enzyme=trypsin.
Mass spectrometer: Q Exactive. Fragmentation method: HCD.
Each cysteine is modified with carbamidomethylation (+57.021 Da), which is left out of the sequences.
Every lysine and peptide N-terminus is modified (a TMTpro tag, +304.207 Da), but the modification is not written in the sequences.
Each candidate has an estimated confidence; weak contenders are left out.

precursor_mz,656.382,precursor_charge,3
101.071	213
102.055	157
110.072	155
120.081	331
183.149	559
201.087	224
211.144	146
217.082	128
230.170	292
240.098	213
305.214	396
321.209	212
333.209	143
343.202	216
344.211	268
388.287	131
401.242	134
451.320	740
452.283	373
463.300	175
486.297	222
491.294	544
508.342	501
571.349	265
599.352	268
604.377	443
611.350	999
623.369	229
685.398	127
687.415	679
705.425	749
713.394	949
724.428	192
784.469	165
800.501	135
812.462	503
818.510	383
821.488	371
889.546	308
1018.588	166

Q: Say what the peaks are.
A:
* 451.320 = y1 +K
* 611.350 = y2 +C
* 724.428 = y3 +I
* 821.488 = y4 +P
* 491.294 = b1 +W
* 604.377 = b2 +L
* 705.425 = b3 +T
* 818.510 = b4 +L
* 889.546 = b5 +A
* 1018.588 = b6 +E
* 687.415 = b3-H2O
* 800.501 = b4-H2O
* 463.300 = a1
* 183.149 = int. PI-CO
* 201.087 = int. AE
* 211.144 = int. PI
* 101.071 = Imm-Q
* 102.055 = Imm-E
* 305.214 = whole tag

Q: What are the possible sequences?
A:
1. WLTLAEQPICK, probability 0.99

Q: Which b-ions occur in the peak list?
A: b1, b2, b3, b4, b5 and b6.